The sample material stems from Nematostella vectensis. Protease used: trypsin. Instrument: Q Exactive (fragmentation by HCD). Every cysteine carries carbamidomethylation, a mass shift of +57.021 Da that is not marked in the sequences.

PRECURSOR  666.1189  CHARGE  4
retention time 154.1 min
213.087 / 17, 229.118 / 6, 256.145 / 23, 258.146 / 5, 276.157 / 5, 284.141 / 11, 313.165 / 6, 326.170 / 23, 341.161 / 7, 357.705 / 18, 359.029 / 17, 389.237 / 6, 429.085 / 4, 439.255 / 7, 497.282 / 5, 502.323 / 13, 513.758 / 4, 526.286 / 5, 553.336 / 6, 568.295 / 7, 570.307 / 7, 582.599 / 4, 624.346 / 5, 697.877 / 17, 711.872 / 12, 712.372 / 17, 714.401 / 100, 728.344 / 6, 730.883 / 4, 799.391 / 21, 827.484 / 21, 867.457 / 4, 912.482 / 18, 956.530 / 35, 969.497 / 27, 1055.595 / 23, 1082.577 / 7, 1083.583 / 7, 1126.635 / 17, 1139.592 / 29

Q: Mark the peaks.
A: y2 +EK = 276.157, y3 +I = 389.237, y4 +L = 502.323, y6 +PD = 714.401, y6²⁺ = 357.705, y7 +I = 827.484, y8 +E = 956.530, y9 +V = 1055.595, y10 +A = 1126.635, b7 = 728.344, b8 +A = 799.391, b9 +L = 912.482, b10 +G = 969.497, b11 +L = 1082.577, b12 +G = 1139.592, b12²⁺ = 570.307, b14²⁺ +PW = 711.872, y2-H2O = 258.146, internal-PD = 213.087, internal-VE = 229.118, internal-PW-CO = 256.145, internal-PW = 284.141, internal-IPD = 326.170, internal-GPW = 341.161, internal-VEIP = 439.255, internal-PDLIE = 568.295, b14²⁺ 13C = 712.372, b11 13C = 1083.583

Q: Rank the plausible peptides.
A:
1. FGIAHAMALGLGPWLAVEIPDLIEK, probability 0.99

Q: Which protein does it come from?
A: Ubiquitin-fold modifier-conjugating enzyme 1 (v1g214407, A7SM54), residues 132 to 156.

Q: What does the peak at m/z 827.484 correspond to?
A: The signal at m/z 827.484 corresponds to y7, namely the last 7 residues (IPDLIEK), charge 1+.

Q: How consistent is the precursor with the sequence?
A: The error is +2.4 ppm, given a calculated m/z of 666.1173.

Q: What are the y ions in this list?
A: y2, y3, y4, y6, y7, y8, y9 and y10.